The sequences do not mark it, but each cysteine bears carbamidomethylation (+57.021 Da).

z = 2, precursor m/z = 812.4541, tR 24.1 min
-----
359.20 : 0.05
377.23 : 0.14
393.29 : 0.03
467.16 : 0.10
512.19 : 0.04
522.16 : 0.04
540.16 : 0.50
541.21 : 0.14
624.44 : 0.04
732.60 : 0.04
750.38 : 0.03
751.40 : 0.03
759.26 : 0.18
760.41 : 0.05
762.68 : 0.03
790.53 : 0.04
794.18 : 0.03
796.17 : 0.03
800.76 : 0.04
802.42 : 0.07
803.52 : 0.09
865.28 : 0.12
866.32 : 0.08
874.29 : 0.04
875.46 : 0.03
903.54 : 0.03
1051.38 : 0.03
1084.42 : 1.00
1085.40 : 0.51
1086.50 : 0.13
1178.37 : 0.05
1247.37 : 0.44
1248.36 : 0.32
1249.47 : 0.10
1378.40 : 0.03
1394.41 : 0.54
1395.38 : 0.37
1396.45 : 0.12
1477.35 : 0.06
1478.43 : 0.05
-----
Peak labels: 759.26 [y7] | 874.29 [y8 +D] | 1084.42 [y10 +PI] | 1247.37 [y11 +Y] | 1394.41 [y12 +F] | 377.23 [b3 +TKF] | 540.16 [b4 +Y] | 750.38 [b6 +PI] | 865.28 [b7 +D] | 1178.37 [b10 +EAL] | 1378.40 [b12 +SL] | 522.16 [b4-18] | 512.19 [a4] | 803.52 [precursor-18^2+] | 760.41 [y7 iso1] | 1085.40 [y10 iso1] | 1248.36 [y11 iso1] | 1395.38 [y12 iso1]
Candidates, best first:
  TKFYPIDEALSLVK [0.99]
Mods: none | Precursor error: +1.0 ppm | Intensity explained: 77% | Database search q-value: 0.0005 | From protein: Large ribosomal subunit protein uL1 (rplA, B2UF70) | Precursor neutral mass: 1622.894 Da

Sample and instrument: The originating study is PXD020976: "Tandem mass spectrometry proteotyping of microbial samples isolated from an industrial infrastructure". Cell pellets lysed in LDS buffer with bead-beating, short SDS-PAGE migration, in-gel trypsin digestion, nanoLC C18 gradient, LTQ-Orbitrap XL MS/MS. The peptides result from digestion with trypsin. Fragment masses are of low resolution, good to about 0.5 m/z.